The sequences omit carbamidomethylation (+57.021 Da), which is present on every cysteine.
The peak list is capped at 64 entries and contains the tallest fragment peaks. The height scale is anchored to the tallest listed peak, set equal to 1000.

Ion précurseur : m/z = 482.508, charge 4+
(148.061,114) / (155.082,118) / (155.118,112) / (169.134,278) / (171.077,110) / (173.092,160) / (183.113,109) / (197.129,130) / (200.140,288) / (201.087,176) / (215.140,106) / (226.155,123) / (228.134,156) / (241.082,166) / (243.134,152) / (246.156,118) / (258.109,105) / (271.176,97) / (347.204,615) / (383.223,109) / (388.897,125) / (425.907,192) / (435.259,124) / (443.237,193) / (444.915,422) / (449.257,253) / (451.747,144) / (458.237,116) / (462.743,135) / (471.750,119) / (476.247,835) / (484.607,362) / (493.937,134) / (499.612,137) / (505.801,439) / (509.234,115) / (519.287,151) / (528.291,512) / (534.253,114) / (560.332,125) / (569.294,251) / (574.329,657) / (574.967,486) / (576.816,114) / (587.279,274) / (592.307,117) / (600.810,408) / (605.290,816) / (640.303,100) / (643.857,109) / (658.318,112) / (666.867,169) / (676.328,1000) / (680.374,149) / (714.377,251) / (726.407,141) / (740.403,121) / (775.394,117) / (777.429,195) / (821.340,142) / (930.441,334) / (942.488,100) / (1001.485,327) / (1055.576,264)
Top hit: KKELEEQLGPVAEETRA, 98%
PTMs: none
Theoretical neutral mass: 1926.0058 Da
Intensity explained: 35%
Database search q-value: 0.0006
From protein: Apolipoprotein E (Apoe, P08226)
Residues: 85-101
Taxon: Mus musculus
Order not shown by the fragments: K1-Q7, L8-G9, R16-A17
Assigned peaks:
246.156  y2
347.204  y3
476.247  y4
605.290  y5
676.328  y6
775.394  y7
443.237  b7(2+)
1055.576  b9
528.291  b9(2+)
576.816  b10(2+)
458.237  y4-H2O
587.279  y5-H2O
658.318  y6-H2O
519.287  b9-H2O(2+)

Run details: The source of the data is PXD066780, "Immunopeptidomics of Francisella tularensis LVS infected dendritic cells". Sample preparation did not include digestion with a protease. Spectra from Q Exactive.